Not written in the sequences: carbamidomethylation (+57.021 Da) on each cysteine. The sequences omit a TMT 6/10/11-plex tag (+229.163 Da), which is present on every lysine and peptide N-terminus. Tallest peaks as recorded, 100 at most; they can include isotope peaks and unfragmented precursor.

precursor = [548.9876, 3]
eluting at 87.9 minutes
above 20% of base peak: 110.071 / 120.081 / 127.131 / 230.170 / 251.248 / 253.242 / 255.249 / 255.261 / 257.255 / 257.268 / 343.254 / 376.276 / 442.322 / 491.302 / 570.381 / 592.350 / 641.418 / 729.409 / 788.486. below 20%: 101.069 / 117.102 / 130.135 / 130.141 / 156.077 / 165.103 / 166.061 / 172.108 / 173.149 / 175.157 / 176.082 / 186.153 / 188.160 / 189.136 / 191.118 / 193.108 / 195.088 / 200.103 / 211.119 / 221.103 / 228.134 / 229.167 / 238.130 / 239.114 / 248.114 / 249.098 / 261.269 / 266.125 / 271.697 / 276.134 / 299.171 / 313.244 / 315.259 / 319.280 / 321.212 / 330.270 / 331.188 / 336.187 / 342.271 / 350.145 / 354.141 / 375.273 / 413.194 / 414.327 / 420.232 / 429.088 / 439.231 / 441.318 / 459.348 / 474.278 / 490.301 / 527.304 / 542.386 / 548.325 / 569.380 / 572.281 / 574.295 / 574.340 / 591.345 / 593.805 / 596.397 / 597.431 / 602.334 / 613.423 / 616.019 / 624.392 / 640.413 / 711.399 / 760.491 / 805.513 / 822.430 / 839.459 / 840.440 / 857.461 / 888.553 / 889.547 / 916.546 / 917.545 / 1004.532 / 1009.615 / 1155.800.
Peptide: LVQAFQHTDK - 0.99
Modifications: only the fixed ones | Chemical formula: C69[13C]8H123N17[15N]2O20 | Intensity explained: 66% | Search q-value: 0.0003 | From protein: Peroxiredoxin-1 (A0A3Q2E1H5) | Protein positions: 158-167 | Precursor neutral mass: 1643.941 Da | Residues whose order the peaks leave open: none
Assigned peaks: imm. H = 110.07, imm. F = 120.08, tag reporter = 127.13, tag reporter = 130.14, tag reporter = 130.14, int. QA-CO = 172.11, int. QA = 200.10, int. HT-CO = 211.12, int. HT-H2O = 221.10, int. VQ = 228.13, cleaved tag = 230.17, int. QH-CO = 238.13, int. HT = 239.11, int. QH = 266.13, int. FQ = 276.13, int. VQA = 299.17, a1 = 315.26, b1 = 343.25, int. HTD = 354.14, y1 = 376.28, int. FQH = 413.19, a2 = 414.33, y5-H2O 2+ = 420.23, b2 = 442.32, y2-NH3 = 474.28, y2 = 491.30, b7 2+ = 527.30, a3 = 542.39, b3 = 570.38, y3-H2O = 574.34, y3 = 592.35, y8-NH3 2+ = 593.81, a4 = 613.42, b4-NH3 = 624.39, b4 = 641.42, y4-H2O = 711.40, y4 = 729.41, a5 = 760.49, b5 = 788.49, y5-H2O = 839.46, y5-NH3 = 840.44, y5 = 857.46, a6 = 888.55, b6 = 916.55, b6 M+1 = 917.55, y6 = 1004.53

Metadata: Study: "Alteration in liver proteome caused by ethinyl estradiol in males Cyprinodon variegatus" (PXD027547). The sample was obtained from Cyprinodon variegatus. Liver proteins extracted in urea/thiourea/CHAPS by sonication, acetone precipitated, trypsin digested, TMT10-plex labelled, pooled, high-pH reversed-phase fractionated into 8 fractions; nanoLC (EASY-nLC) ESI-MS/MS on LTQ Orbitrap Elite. Conditions of this sample: run type: fraction series; material: liver; sex: male; TMT mix: 5 ethinyl estradiol 100 ng/L pools and 5 solvent control (DMSO) pools; time: 7 days exposure. The protease used was trypsin. The instrument was LTQ Orbitrap Elite.